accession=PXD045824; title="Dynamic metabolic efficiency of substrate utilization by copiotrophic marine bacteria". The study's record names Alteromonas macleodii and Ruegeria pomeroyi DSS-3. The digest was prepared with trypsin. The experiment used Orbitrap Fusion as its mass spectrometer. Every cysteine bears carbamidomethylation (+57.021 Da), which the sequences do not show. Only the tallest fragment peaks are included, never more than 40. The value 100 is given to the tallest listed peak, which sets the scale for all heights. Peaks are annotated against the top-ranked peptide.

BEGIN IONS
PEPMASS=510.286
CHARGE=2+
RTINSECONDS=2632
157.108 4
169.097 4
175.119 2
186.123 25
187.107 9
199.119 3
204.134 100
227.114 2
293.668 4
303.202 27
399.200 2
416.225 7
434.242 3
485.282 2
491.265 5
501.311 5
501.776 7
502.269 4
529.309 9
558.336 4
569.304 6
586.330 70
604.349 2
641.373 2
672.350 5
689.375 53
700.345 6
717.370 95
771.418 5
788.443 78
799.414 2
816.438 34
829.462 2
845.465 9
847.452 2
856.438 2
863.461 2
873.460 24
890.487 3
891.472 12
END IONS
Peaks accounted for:
y2 +GK	204.134
y3 +V	303.202
y4 +M	434.242
y5 +G	491.265
y6 +L	604.349
y9 +SAT	863.461
b4	416.225
b5 +L	529.309
b6 +G	586.330
b6++	293.668
b7 +M	717.370
b8 +V	816.438
b9 +G	873.460
y2-H2O	186.123
y2-NH3	187.107
b2-NH3	227.114
b4-NH3	399.200
b6-NH3	569.304
b7-NH3	700.345
b8-NH3	799.414
b9-NH3	856.438
a5	501.311
a6	558.336
a7	689.375
a8	788.443
a9	845.465
p-NH3++	501.776
Potential peptides: {"RSATLGMVGK": "99%"}
Bond coverage: 7 of 9
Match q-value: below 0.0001
Protein: L-malyl-CoA/beta-methylmalyl-CoA lyase (mclA, Q5LMF5)
Stretches of unproven order: S2-T4